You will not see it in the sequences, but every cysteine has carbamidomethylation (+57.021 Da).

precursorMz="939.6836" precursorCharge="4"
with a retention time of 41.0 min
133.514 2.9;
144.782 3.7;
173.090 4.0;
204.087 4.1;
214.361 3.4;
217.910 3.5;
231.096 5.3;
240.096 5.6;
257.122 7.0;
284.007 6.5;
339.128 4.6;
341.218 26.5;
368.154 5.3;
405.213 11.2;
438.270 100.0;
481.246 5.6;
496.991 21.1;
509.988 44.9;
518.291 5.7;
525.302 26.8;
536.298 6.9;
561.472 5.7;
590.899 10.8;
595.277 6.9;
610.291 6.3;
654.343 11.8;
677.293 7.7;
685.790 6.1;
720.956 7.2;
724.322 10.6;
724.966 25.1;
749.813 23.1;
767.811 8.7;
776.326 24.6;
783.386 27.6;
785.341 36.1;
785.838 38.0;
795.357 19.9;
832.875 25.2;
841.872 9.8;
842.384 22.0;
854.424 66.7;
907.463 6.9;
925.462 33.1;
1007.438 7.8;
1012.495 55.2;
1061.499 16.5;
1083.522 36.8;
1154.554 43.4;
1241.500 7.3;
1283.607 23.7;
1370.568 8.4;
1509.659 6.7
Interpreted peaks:
341.218,y3 +PPK
438.270,y4 +P
525.302,y5 +S
654.343,y6 +E
783.386,y7 +E
854.424,y8 +A
925.462,y9 +A
1012.495,y10 +S
1083.522,y11 +A
1154.554,y12 +A
1283.607,y13 +E
595.277,b6
724.322,b7 +E
795.357,b8 +A
1370.568,b13
685.790,b13²⁺
749.813,b14²⁺ +Q
785.341,b15²⁺ +A
841.872,b16²⁺ +L
907.463,y9-H2O
1007.438,b10-H2O
776.326,b15-H2O²⁺
832.875,b16-H2O²⁺
173.090,int. AT
231.096,int. TE
257.122,int. QQ
785.838,b15²⁺ M+1
Candidate sequences:
#1 SAHGELEATEESEQALYEQQQLEAASAAEESPPPK as its M+1 isotope - 0.90
PTMs: none; Theoretical neutral mass: 3753.7130 Da; Bond coverage: 18 of 34; Neutral mass: 3754.705 Da (M+1 peak); Residues the ladder does not order: S1-L6, T9-E13, Y17-L22, P33-K35

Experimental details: Derived from Homo sapiens. Cleavage enzyme: trypsin. The technique used to fragment the peptides was HCD.